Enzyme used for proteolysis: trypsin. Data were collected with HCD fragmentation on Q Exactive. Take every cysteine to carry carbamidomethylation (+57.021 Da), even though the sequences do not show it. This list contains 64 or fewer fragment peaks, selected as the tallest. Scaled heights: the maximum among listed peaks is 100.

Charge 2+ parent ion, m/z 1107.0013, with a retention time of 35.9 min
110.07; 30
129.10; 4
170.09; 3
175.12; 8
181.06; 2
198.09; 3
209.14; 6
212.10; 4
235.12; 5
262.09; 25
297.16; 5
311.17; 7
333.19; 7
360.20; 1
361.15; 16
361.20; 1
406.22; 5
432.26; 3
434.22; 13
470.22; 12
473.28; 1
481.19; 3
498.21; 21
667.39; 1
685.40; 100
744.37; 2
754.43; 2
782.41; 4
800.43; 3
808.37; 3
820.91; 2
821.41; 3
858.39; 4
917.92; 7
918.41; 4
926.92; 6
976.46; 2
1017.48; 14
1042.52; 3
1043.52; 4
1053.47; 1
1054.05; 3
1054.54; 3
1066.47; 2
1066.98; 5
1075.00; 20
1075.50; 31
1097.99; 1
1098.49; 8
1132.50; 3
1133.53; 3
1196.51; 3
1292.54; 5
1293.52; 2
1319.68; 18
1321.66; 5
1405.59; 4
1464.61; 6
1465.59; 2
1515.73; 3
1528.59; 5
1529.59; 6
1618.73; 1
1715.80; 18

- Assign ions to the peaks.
  imm(H) 110.07
y1 175.12
b2-CH4SO 198.09
int(PN) 212.10
int(HP) 235.12
b2 262.09
b3-CH4SO 297.16
int(PNV) 311.17
y3 333.19
b3 361.15
y4 432.26
b4-CH4SO 434.22
a4 470.22
b4-NH3 481.19
b4 498.21
y7-H2O 667.39
y7 685.40
y8-H2O 782.41
y8 800.43
b7 808.37
y16²⁺ 858.39
y17-H2O²⁺ 917.92
y17-NH3²⁺ 918.41
y17²⁺ 926.92
y18²⁺ 976.46
y10 1017.48
prec-CH4SO²⁺ 1075.00
prec-CH4SO²⁺ iso1 1075.50
prec-H2O²⁺ 1097.99
prec-NH3²⁺ 1098.49
y11 1132.50
b10 1196.51
y12 1292.54
y13 1405.59
b13-CH4SO 1464.61
b13 1528.59
b13 iso1 1529.59
y15 1618.73
y16 1715.80

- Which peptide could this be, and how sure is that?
  NM(+15.99)VHPNVICDGCN(+0.98)GPVVGTR [0.99]

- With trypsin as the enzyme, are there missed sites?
  None.

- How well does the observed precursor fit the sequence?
  The computed m/z is 1106.9984; the error is therefore +2.6 ppm.

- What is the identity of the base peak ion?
  At m/z 685.40: y7, corresponding to the last 7 residues (GPVVGTR), charge 1+.

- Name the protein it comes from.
  Sequestosome-1 (SQSTM1, Q13501, Homo sapiens), residues 120 to 139.